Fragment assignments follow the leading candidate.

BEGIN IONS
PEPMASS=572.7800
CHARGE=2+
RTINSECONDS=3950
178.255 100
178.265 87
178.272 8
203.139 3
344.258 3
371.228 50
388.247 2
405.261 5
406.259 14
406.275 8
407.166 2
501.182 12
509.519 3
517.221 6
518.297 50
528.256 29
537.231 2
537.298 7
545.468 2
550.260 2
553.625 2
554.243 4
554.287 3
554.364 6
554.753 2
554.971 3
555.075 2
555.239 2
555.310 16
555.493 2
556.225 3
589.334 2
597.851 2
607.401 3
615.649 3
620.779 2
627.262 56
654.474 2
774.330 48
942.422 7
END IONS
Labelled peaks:
ion	m/z
y2	203.139
y4	371.228
y5	518.297
y6	589.334
b5	556.225
b6	627.262
b7	774.330
b9	942.422
ID: VDDPEAFPALA
Assignment confidence: fairly confident
PTMs: none
Formula: C52H77N11O18
Precursor mass error: +0.6 ppm
Bonds covered: 4 of 10
Order taken from the database: V1-E5, P8-A9, L10-A11

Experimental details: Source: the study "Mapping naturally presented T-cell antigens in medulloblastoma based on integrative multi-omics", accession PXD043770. The sample comes from Homo sapiens. The sample: material: brain tumor tissue; clinical group: medulloblastoma; extract: HLA class I immunoprecipitation (W6/32). No protease digestion was performed before the peptides were measured. Data were collected with CID fragmentation on Orbitrap Fusion Lumos.